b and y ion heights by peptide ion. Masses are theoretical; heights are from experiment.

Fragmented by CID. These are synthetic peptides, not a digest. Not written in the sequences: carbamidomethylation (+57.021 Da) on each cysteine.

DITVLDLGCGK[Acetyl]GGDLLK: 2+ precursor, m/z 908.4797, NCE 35
260.197 <10> "y2"
330.166 <20> "b3"
373.281 <50> "y3"
429.234 <100> "b4"
488.308 <60> "y4"
542.318 <110> "b5"
545.329 <100> "y5"
602.351 <530> "y6"
637.824 <10> "y12 2+"
657.345 <140> "b6"
694.366 <60> "y13 2+"
743.900 <120> "y14 2+"
770.429 <240> "b7"
772.456 <100> "y7"
778.885 <20> "b15 2+"
794.424 <210> "y15 2+"
827.451 <140> "b8"
829.478 <310> "y8"
987.482 <130> "b9"
989.508 <320> "y9"
1044.503 <40> "b10"
1046.530 <1000> "y10"
1159.614 <310> "y11"
1214.609 <370> "b11"
1271.630 <90> "b12"
1274.641 <530> "y12"
1328.651 <60> "b13"
1387.725 <310> "y13"
1443.678 <80> "b14"
1486.793 <30> "y14"
1556.762 <110> "b15"
1669.847 <200> "b16"

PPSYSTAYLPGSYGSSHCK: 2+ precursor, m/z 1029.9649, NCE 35
444.202 <20> "y3"
445.208 <50> "b4"
491.706 <20> "y9 2+"
531.234 <30> "y4"
532.240 <40> "b5"
618.266 <10> "y5"
633.288 <30> "b6"
675.288 <60> "y6"
704.325 <50> "b7"
838.351 <40> "y7"
867.388 <130> "b8"
876.897 <20> "b17 2+"
925.383 <40> "y8"
932.912 <50> "y17 2+"
956.912 <110> "b18 2+"
980.472 <440> "b9"
981.439 <250> "y18 2+"
982.405 <60> "y9"
1079.458 <1000> "y10"
1192.542 <200> "y11"
1221.579 <20> "b12"
1355.605 <180> "y12"
1384.642 <20> "b13"
1426.642 <70> "y13"
1527.690 <30> "y14"
1528.695 <30> "b15"
1614.722 <40> "y15"
1615.728 <40> "b16"
1752.786 <30> "b17"
1864.817 <10> "y17"

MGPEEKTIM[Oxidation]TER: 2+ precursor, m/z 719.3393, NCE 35
286.122 <70> "b3"
304.162 <30> "y2"
387.179 <40> "b7 2+"
405.209 <100> "y3"
415.165 <70> "b4"
512.261 <60> "y8 2+"
517.238 <10> "b9 2+"
544.207 <190> "b5"
552.245 <170> "y4"
567.762 <40> "b10 2+"
576.782 <10> "y9 2+"
625.308 <1000> "y10 2+"
632.283 <20> "b11 2+"
653.819 <620> "y11 2+"
665.329 <250> "y5"
672.302 <160> "b6"
766.376 <630> "y6"
773.350 <80> "b7"
886.434 <100> "b8"
894.471 <470> "y7"
1023.514 <310> "y8"
1033.469 <50> "b9"
1134.517 <20> "b10"
1152.557 <50> "y9"
1249.609 <20> "y10"
1263.560 <90> "b11"
1306.631 <20> "y11"

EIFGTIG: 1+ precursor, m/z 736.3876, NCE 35
347.193 <30> "y4"
390.202 <30> "b3"
447.224 <30> "b4"
494.261 <284> "y5"
548.271 <343> "b5"
661.356 <1000> "b6"

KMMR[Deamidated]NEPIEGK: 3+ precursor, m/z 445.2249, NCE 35
204.134 <80> "y2"
260.143 <30> "b2"
272.160 <390> "y5 2+"
274.638 <30> "b4 2+"
331.659 <50> "b5 2+"
333.177 <70> "y3"
336.682 <10> "y6 2+"
391.183 <70> "b3"
393.703 <100> "y7 2+"
396.181 <710> "b6 2+"
446.261 <10> "y4"
472.246 <30> "y8 2+"
501.249 <20> "b8 2+"
537.766 <50> "y9 2+"
543.314 <1000> "y5"
548.268 <70> "b4"
565.770 <40> "b9 2+"
594.281 <20> "b10 2+"
603.286 <60> "y10 2+"
662.311 <40> "b5"
672.356 <30> "y6"
786.399 <20> "y7"
791.354 <120> "b6"

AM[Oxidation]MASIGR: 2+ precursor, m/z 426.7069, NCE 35
175.119 <333> "y1"
219.080 <69> "b2"
232.140 <306> "y2"
317.671 <42> "y6 2+"
345.224 <250> "y3"
350.120 <403> "b3"
391.188 <319> "y7 2+"
421.157 <28> "b4"
432.257 <306> "y4"
503.294 <1000> "y5"
508.189 <111> "b5"
621.273 <69> "b6"
634.334 <56> "y6"
678.295 <42> "b7"

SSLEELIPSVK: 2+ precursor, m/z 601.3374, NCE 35
288.155 <10> "b3"
333.213 <30> "y3"
417.198 <60> "b4"
430.266 <1000> "y4"
514.305 <130> "y9 2+"
543.350 <280> "y5"
546.241 <70> "b5"
656.434 <130> "y6"
659.325 <220> "b6"
772.409 <610> "b7"
785.477 <150> "y7"
869.461 <20> "b8"
914.519 <110> "y8"
1027.603 <30> "y9"
1055.562 <40> "b10"